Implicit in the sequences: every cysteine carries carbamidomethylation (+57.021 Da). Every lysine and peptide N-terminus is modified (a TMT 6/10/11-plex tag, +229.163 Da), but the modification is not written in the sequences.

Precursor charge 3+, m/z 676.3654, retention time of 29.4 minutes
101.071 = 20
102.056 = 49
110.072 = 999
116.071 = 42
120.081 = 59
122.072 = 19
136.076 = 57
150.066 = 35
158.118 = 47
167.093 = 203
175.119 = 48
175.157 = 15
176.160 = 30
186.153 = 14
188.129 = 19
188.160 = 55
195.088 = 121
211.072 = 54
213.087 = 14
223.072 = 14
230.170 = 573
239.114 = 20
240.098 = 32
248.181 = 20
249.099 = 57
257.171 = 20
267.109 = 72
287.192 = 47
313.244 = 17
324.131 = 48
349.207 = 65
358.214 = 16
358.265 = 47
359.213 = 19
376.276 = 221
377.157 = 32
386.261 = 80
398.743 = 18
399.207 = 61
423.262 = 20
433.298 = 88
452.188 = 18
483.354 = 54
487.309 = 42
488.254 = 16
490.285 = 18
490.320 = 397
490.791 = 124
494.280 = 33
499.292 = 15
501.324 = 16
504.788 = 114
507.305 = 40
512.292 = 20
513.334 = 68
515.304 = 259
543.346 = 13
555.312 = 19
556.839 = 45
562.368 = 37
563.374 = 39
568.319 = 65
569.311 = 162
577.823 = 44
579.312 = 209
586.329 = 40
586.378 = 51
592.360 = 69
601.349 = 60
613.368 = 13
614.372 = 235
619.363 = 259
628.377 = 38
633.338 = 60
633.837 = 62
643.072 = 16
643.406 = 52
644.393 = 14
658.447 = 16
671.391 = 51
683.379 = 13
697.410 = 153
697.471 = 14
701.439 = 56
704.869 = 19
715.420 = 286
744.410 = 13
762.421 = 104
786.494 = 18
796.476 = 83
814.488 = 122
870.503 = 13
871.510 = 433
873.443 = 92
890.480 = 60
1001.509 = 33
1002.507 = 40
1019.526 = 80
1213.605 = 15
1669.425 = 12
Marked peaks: y1 (376.276); y2 (433.298); y3 (490.320); y4 (619.363); y5 (762.421); y6 (890.480); y7 (1019.526); y9 (1213.605); b1 (287.192); b2 (386.261); b3 (515.304); b4 (614.372); b5 (715.420); b6 (814.488); b7 (871.510); b8++ (504.788); b9++ (569.311); b10++ (633.338); b11++ (704.869); y4-H2O (601.349); y5-H2O (744.410); y7-H2O (1001.509); b5-H2O (697.410); b6-H2O (796.476); a2 (358.265); a3 (487.309); a4 (586.378); a6 (786.494); int GH-CO (167.093); int GH (195.088); int HE-CO (239.114); int HE-H2O (249.099); int HE (267.109); int GHE (324.131); int GHEQ (452.188); immonium Q (101.071); immonium E (102.056); immonium H (110.072); whole tag (230.170); b10++ isotope (633.837); y7-H2O isotope (1002.507)
Likeliest peptide: GVEVTVGHEQE(me)EGGK [highly likely, 90%]
Modified residues: methylation on E11
Formula: C81[13C]8H145N21[15N]2O30
Calculated monoisotopic mass: 2026.0737 Da
Explained intensity: 72%
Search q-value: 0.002
Precursor neutral mass: 2026.074 Da
Residues the ladder does not order: none

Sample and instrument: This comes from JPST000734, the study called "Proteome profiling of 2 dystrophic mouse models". The analysed material came from Mus musculus. Experimental condition: strain: C57BL/6 background; material: tibialis anterior muscle; health: mixed: healthy and Duchenne muscular dystrophy models; time: 16 weeks of age; multiplexed genotypes: wild type, mdx, mdx52 (3 mice each); fraction: IEF fraction 65. The protease here was trypsin. Instrument = Q Exactive; fragmentation = HCD.